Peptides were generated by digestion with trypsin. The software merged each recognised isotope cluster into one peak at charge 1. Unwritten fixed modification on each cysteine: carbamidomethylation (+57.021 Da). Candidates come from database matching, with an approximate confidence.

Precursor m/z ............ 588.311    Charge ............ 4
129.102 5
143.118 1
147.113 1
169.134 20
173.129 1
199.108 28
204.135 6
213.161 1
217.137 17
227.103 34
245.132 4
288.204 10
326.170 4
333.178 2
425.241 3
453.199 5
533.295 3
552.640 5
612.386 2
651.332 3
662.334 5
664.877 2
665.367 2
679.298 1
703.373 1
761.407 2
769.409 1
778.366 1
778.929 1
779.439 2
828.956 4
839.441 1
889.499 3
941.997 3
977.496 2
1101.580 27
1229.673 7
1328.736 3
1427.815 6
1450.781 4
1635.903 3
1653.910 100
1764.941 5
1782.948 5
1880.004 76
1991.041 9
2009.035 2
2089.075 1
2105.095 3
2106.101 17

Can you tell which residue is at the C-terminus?
K (lysine).

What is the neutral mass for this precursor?
2349.215 Da, obtained as 4 × (m/z − 1.00728).

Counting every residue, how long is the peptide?
The peptide has 21 residues.

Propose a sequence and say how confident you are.
* LMPEPEPEVVKPDKVESIEGK	99%

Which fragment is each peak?
147.113 [y1], 204.135 [y2], 333.178 [y3], 533.295 [y5], 662.334 [y6], 761.407 [y7], 889.499 [y8], 1101.580 [y10], 1229.673 [y11], 1328.736 [y12], 664.877 [y12++], 1427.815 [y13], 778.929 [y14++], 1653.910 [y15], 1782.948 [y16], 1880.004 [y17], 2009.035 [y18], 2106.101 [y19], 245.132 [b2], 129.102 [y1-H2O], 1635.903 [y15-H2O], 1764.941 [y16-H2O], 1991.041 [y18-H2O], 2089.075 [y19-NH3], 217.137 [a2], 199.108 [int PE-CO], 227.103 [int PE], 326.170 [int PEV], 425.241 [int PEVV], 453.199 [int PEPE], 651.332 [int PEPEVV], 679.298 [int PEPEPE]

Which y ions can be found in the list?
y1, y2, y3, y5, y6, y7, y8, y10, y11, y12, y13, y14, y15, y16, y17, y18 and y19.

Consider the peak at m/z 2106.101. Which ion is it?
The m/z 2106.101 peak is y19, meaning the last 19 residues (PEPEPEVVKPDKVESIEGK), charge 1+.

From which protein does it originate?
Large ribosomal subunit protein mL45 (LOC113502049, A0A7E5WFN2, Trichoplusia ni), residues 288 to 308.